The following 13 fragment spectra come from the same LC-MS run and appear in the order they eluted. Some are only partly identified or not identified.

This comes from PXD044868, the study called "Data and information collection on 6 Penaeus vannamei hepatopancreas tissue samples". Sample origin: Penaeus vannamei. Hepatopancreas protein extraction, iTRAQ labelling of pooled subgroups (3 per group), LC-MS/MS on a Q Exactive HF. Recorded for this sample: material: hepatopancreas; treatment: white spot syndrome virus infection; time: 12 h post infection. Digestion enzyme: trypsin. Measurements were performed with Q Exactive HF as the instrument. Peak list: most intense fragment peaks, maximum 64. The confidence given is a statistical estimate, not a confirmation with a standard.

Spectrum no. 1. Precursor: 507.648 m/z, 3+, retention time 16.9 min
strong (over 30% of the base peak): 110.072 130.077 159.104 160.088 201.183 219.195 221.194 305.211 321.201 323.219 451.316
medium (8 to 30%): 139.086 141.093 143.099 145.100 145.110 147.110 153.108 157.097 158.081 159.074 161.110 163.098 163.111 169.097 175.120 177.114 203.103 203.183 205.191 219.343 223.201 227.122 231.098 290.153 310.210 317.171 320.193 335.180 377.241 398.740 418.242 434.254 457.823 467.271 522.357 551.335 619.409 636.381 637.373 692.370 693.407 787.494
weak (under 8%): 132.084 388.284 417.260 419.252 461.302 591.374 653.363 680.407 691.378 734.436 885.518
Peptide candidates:
1) TEAK[iTRAQ8plex]PAPAK[iTRAQ8plex] [0.60]
Observed mass: 1519.922 Da
Peak labels: y1 at 451.316 | y2 at 522.357 | y3 at 619.409 | y3 2+ at 310.210 | y5 at 787.494 | b2 at 231.098 | b4 at 734.436 | a2 at 203.103 | cleaved tag at 305.211

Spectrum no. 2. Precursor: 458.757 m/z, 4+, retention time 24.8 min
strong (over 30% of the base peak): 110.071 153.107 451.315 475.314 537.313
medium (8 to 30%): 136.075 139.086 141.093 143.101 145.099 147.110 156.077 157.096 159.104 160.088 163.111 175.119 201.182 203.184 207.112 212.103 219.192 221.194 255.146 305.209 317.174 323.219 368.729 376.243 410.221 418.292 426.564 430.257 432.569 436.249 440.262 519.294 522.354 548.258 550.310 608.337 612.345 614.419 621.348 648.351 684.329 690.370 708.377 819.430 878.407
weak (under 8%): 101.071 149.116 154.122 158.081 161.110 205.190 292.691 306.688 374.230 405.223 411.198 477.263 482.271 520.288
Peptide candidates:
1) [iTRAQ8plex]-LGHSDRPLDPPAPR [0.80]
Observed mass: 1830.999 Da
Peak labels: y1 at 175.119 | y4 at 440.262 | y5 at 537.313 | b1 at 418.292 | b2 at 475.314 | b3 2+ at 306.688 | b9 2+ at 648.351 | b9 3+ at 432.569 | y2-NH3 at 255.146 | y5-NH3 at 520.288 | b6-NH3 2+ at 477.263 | DRPL internal at 482.271 | imm H at 110.071 | cleaved tag at 305.209

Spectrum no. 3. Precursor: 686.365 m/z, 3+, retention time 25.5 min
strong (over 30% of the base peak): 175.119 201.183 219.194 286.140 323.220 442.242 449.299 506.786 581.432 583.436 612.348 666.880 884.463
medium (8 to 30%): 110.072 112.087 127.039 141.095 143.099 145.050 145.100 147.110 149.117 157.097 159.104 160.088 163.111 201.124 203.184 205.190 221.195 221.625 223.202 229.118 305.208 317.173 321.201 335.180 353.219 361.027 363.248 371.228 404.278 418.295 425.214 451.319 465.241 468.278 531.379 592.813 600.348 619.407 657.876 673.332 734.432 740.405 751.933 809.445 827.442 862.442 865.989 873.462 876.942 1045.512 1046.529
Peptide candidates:
1) [iTRAQ8plex]-C[Carbamidomethyl]K[iTRAQ8plex]N[Deamidated]GDC[Carbamidomethyl]IPISQR [0.35]
Observed mass: 2056.073 Da
Peak labels: y1 at 175.119 | y5 at 600.348 | y7 at 873.462 | y9 at 1045.512 | b1 at 465.241 | b3 2+ at 506.786 | b5 2+ at 592.813 | imm R-NH3 at 112.087

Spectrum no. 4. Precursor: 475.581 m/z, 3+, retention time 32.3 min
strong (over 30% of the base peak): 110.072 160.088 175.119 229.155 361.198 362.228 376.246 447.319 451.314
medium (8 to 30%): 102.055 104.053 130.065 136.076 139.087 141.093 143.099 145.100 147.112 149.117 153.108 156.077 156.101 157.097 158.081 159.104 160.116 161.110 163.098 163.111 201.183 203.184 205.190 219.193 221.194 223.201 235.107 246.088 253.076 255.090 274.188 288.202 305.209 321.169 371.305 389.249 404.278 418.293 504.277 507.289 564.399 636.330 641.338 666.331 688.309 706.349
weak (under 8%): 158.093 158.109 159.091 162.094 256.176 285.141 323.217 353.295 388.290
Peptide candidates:
1) [iTRAQ8plex]-AMEFHDTLR as its M+1 isotope [0.99]
Calculated monoisotopic mass: 1422.7232 Da
Bonds covered: 8 of 8
Observed mass: 1423.721 Da (M+1 peak)
Peak labels: y1 at 175.119 | y2 at 288.202 | y3 at 389.249 | y4 at 504.277 | y5 at 641.338 | y5 2+ at 321.169 | b1 at 376.246 | b2 at 507.289 | b3 at 636.330 | y1-NH3 at 158.093 | imm E at 102.055 | imm M at 104.053 | imm H at 110.072

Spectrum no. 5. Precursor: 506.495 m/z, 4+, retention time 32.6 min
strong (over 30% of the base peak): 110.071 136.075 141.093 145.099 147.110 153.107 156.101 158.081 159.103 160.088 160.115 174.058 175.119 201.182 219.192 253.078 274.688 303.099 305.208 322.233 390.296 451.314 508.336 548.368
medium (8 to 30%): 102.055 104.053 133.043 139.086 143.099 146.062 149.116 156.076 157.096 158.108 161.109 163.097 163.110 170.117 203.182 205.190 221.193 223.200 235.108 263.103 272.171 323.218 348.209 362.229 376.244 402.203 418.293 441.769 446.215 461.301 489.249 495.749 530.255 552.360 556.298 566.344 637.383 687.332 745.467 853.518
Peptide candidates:
1) [iTRAQ8plex]-GHYN[Deamidated]NVSC[Carbamidomethyl]VMFHPR [0.30]
2) [iTRAQ8plex]-GHYNN[Deamidated]VSC[Carbamidomethyl]VMFHPR [0.20]
Observed mass: 2021.951 Da
Peak labels for the first candidate: y1 at 175.119 | y2 at 272.171 | y4 at 556.298 | y5 at 687.332 | b1 at 362.229 | b5 2+ at 446.215 | b6 2+ at 495.749 | b7-H2O 2+ at 530.255 | imm M at 104.053 | imm H at 110.071 | imm C(cam) at 133.043 | imm Y at 136.075

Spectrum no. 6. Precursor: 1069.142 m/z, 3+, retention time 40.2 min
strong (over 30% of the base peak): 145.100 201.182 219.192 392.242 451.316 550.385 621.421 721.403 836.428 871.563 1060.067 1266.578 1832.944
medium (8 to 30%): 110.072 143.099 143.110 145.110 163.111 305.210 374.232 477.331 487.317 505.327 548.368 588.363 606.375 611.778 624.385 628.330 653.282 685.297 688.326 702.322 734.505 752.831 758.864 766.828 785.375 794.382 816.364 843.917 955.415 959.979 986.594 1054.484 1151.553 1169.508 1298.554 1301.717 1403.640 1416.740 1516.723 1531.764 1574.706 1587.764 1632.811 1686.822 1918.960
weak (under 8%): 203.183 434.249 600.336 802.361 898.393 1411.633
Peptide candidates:
1) [iTRAQ8plex]-ESHPHDMN[Deamidated]MYVFIEDVTMTSGSESR as its M+1 isotope [0.65]
2) [iTRAQ8plex]-ESHPHDMNMYVFIEDVTMTSGSESR as its M+2 isotope [0.20]
Observed mass: 3204.404 Da (M+1 peak)
Peak labels for the first candidate: y9 at 955.415 | y10 at 1054.484 | y11 at 1169.508 | y12 at 1298.554 | y13 at 1411.633 | imm H at 110.072

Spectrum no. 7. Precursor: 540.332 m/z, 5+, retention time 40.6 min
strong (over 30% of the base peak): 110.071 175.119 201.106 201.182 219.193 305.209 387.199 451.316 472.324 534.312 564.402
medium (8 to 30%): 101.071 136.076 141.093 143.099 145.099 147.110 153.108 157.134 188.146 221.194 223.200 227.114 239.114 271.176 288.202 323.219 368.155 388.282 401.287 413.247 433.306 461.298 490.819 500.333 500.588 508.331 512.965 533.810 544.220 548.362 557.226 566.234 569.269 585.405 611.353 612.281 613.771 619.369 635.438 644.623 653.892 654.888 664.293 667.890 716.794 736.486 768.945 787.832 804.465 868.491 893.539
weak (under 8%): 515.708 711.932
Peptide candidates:
1) [iTRAQ8plex]-KK[iTRAQ8plex]DQEALDAQLITAIK[iTRAQ8plex] [0.85]
2) K[iTRAQ8plex]K[iTRAQ8plex]DQEALDAQLITAIK[iTRAQ8plex] [0.15]
Calculated monoisotopic mass: 2696.6204 Da
Bonds covered: 11 of 15
Observed mass: 2696.624 Da
Peak labels for the first candidate: y1 at 451.316 | y2 at 564.402 | y3 at 635.438 | y4 at 736.486 | b1 at 433.306 | b3 2+ at 490.819 | b5 2+ at 619.369 | b5 3+ at 413.247 | b6 2+ at 654.888 | b8 2+ at 768.945 | b8 3+ at 512.965 | b9 2+ at 804.465 | b10 2+ at 868.491 | imm Q at 101.071 | cleaved tag at 305.209

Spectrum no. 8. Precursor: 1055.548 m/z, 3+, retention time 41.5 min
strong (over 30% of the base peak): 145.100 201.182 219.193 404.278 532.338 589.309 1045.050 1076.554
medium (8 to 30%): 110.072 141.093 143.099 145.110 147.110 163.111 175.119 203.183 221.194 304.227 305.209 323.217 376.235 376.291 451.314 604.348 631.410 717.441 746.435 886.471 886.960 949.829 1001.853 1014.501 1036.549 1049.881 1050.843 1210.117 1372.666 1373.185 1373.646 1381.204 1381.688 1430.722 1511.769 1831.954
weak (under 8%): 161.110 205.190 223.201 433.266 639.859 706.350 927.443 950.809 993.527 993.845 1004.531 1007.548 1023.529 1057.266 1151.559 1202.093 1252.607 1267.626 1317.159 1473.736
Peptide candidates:
1) [iTRAQ8plex]-VQVDNTDTRPIQLQTHPNVDRDLW [0.90]
Calculated monoisotopic mass: 3163.6317 Da
Bonds covered: 10 of 23
Observed mass: 3163.622 Da
Peak labels: y4 at 589.309 | y8 at 1014.501 | y9 at 1151.559 | y10 at 1252.607 | y15 at 1831.954 | y17 2+ at 1045.050 | y20 2+ at 1210.117 | y21 2+ at 1267.626 | y22 2+ at 1317.159 | b1 at 404.278 | b2 at 532.338 | b3 at 631.410 | b4 at 746.435 | b7 at 1076.554 | b15 2+ at 1007.548 | y17-NH3 2+ at 1036.549 | y23-NH3 2+ at 1372.666 | a1 at 376.291 | precursor-NH3 3+ at 1049.881 | imm H at 110.072

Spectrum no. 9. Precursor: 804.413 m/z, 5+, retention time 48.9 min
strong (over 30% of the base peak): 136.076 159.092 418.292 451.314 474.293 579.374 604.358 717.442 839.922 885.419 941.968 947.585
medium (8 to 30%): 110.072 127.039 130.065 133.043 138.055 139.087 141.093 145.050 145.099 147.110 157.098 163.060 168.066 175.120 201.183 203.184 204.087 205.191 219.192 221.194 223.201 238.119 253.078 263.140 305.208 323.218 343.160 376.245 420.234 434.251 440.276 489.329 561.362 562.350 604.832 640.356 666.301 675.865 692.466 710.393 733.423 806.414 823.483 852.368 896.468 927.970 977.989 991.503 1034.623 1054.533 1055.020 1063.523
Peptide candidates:
1) [iTRAQ8plex]-AIDIPAQ[Deamidated]GHAASGDC[Carbamidomethyl]IVSGWGALTEGGSSPSALQK[iTRAQ8plex] [0.85]
Calculated monoisotopic mass: 4017.0363 Da
Bonds covered: 16 of 34
Observed mass: 4017.029 Da
Peak labels: y1 at 451.314 | y2 at 579.374 | y3 at 692.466 | y6 at 947.585 | y6 2+ at 474.293 | y7 at 1034.623 | b1 at 376.245 | b2 at 489.329 | b3 at 604.358 | b4 at 717.442 | b9 2+ at 604.832 | b10 2+ at 640.356 | b11 2+ at 675.865 | b15 2+ at 885.419 | b16 2+ at 941.968 | b17 2+ at 991.503 | b19 2+ at 1063.523 | y2-H2O at 561.362 | y2-NH3 at 562.350 | b12-H2O 2+ at 710.393 | b19-H2O 2+ at 1054.533 | b19-NH3 2+ at 1055.020 | SPSA internal at 343.160 | imm H at 110.072 | imm C(cam) at 133.043 | imm W at 159.092

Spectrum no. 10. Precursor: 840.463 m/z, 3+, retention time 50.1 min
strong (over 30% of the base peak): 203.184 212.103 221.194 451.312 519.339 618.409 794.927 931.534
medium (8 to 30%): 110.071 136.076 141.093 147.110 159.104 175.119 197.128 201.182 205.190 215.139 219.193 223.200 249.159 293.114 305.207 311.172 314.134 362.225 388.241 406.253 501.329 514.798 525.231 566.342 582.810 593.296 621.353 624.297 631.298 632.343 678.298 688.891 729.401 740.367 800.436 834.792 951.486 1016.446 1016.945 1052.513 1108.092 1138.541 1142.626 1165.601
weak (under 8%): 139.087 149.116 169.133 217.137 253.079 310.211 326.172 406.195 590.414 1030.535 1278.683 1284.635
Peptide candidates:
1) [iTRAQ8plex]-TIVPTDPNVILTEAYDK[iTRAQ8plex], carrying a sodium ion in place of a proton (+21.982 Da) at an undetermined site [0.90]
Observed mass: 2518.367 Da
Peak labels: y1 at 451.312 | y2 at 566.342 | y3 at 729.401 | y4 at 800.436 | y5 at 951.486 | y6 at 1052.513 | y7 at 1165.601 | y8 at 1278.683 | y11 2+ at 794.927 | b1 at 406.253 | b2 at 519.339 | b3 at 618.409 | b6 at 931.534 | b8 at 1142.626 | b2-H2O at 501.329 | a3 at 590.414 | precursor-NH3 3+ at 834.792 | VP-CO internal at 169.133 | VP internal at 197.128 | PN internal at 212.103 | LT internal at 215.139 | TE[Cation:Na] internal at 253.079 | IVP internal at 310.211 | PNV internal at 311.172 | PTD internal at 314.134 | PTDPN internal at 525.231 | PTDPNV internal at 624.297 | imm Y at 136.076

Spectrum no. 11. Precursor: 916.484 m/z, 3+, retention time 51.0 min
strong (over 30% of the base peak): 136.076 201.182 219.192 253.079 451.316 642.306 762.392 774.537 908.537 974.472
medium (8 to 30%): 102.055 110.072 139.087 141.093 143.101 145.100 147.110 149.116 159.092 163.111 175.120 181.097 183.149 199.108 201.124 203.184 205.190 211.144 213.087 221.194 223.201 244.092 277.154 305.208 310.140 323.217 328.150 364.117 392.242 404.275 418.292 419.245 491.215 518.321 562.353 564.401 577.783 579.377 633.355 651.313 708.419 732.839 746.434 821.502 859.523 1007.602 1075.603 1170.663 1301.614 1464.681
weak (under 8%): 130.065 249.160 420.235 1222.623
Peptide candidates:
1) [iTRAQ8plex]-NVDLLSEM[Oxidation]VQDYDEPILK[iTRAQ8plex] as its M+2 isotope [0.75]
2) [iTRAQ8plex]-NVDLLSEM[Oxidation]VQ[Deamidated]DYDEPILK[iTRAQ8plex] as its M+1 isotope [0.25]
Observed mass: 2746.430 Da (M+2 peak)
Peak labels for the first candidate: y1 at 451.316 | y2 at 564.401 | y4 at 774.537 | b2 at 518.321 | b3 at 633.355 | b4 at 746.434 | b5 at 859.523 | b7 at 1075.603 | b8 at 1222.623 | SEM[Oxidation] internal at 364.117 | imm E at 102.055 | imm Y at 136.076

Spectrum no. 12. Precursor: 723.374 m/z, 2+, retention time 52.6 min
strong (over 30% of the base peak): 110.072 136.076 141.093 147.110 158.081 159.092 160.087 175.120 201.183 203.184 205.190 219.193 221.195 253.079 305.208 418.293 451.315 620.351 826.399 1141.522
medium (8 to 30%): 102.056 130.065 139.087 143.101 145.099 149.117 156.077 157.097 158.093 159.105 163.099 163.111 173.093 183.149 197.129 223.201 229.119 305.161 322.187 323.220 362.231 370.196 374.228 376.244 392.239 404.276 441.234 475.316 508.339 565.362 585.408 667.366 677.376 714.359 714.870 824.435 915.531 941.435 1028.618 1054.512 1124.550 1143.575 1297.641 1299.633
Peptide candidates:
1) [iTRAQ8plex]-SLDGFWNFR [0.75]
Observed mass: 1444.733 Da
Peak labels: y1 at 175.120 | y2 at 322.187 | y6 at 826.399 | y7 at 941.435 | y8 at 1054.512 | b1 at 392.239 | b3 at 620.351 | b4 at 677.376 | b5 at 824.435 | b7 at 1124.550 | y1-NH3 at 158.093 | y2-NH3 at 305.161 | precursor-H2O 2+ at 714.359 | precursor-NH3 2+ at 714.870 | imm W at 159.092

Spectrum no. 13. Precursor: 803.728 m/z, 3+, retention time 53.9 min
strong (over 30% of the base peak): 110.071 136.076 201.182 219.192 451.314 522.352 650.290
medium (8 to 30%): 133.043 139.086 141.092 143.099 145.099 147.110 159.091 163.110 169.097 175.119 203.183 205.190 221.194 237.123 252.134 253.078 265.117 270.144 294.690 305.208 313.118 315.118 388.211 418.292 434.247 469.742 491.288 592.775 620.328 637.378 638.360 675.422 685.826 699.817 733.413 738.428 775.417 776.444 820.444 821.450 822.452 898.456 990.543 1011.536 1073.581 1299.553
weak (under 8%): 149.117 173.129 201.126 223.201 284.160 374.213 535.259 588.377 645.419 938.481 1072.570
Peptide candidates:
1) [iTRAQ8plex]-WFHYMN[Deamidated]DVLC[Carbamidomethyl]TDAK[iTRAQ8plex] [0.99]
Calculated monoisotopic mass: 2408.1754 Da
Bonds covered: 13 of 13
Observed mass: 2408.162 Da
Peak labels: y1 at 451.314 | y2 at 522.352 | y3 at 637.378 | y4 at 738.428 | y5 at 898.456 | y6 at 1011.536 | b1 at 491.288 | b2 at 638.360 | b3 at 775.417 | b3 2+ at 388.211 | b4 at 938.481 | b4 2+ at 469.742 | b5 2+ at 535.259 | b6 2+ at 592.775 | b7 at 1299.553 | b7 2+ at 650.290 | b8 2+ at 699.817 | imm H at 110.071 | imm C(cam) at 133.043 | imm Y at 136.076 | imm W at 159.091 | cleaved tag at 305.208